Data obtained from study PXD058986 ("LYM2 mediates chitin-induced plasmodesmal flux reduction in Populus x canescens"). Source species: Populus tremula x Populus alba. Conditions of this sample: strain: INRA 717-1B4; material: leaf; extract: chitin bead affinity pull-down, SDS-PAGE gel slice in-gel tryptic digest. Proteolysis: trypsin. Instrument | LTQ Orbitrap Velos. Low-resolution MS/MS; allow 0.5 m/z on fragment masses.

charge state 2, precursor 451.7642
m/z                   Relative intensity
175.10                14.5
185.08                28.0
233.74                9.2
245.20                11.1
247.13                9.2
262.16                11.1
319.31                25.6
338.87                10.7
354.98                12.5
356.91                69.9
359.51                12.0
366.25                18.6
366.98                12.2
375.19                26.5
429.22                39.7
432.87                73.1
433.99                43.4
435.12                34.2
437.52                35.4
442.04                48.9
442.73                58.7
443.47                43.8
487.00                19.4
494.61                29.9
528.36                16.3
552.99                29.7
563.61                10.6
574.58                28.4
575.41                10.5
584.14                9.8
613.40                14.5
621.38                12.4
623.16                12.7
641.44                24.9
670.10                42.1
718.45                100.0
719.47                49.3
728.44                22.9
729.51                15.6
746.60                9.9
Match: (+27.99)-RPFVLSR
ID confidence: 0.85
Other contenders: none found
PTMs: formylation on the N-terminus | Elemental formula: C41H67N13O10 | Cleavages seen: 6 of 6 | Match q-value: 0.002 | Observed mass: 901.514 Da | Residues the ladder does not order: none
Fragment assignments: 718.45 y6, 442.73 parent-H2O²⁺, 719.47 y6 13C, 429.22 b3, 185.08 b1, 375.19 y3, 641.44 b5, 728.44 b6, 528.36 b4, 175.10 y1, 613.40 a5, 621.38 y5, 262.16 y2